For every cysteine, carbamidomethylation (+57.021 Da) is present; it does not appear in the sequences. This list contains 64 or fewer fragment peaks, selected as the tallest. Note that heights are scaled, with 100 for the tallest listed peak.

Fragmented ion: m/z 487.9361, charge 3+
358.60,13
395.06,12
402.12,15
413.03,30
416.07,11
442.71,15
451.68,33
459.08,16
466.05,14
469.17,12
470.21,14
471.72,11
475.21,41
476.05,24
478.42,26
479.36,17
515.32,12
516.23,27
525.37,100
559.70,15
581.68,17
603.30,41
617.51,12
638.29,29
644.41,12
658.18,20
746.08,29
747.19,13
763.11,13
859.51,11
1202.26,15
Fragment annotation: 475.21 y4, 603.30 y5 +Q, 358.60 y6++ +I, 451.68 y8++ +GE, 525.37 y9++ +F, 581.68 y10++ +I, 638.29 y11++ +L, 413.03 b4, 746.08 b7 +FGE, 859.51 b8 +I, 658.18 b12++, 442.71 y8-H2O++, 516.23 y9-H2O++, 395.06 b4-H2O, 747.19 b7 M+1
Assignment: ADLIFGEIQSQIK (0.99)
Modifications: none | Chemical formula: C66H108N16O21 | Calculated monoisotopic mass: 1460.7875 Da | Error: -0.7 ppm | Intensity explained: 64% | Bonds covered: 8 of 12 | Neutral mass: 1460.786 Da | Stretches of unproven order: A1-D2, G6-E7, S10-I12

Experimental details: Sample source (organism): Oryza sativa. Sample details: material: undifferentiated cultured cells; extract: tryptic digest. Proteins were digested with trypsin. For these measurements the instrument was LTQ Orbitrap. Low-resolution MS/MS; allow 0.5 m/z on fragment masses.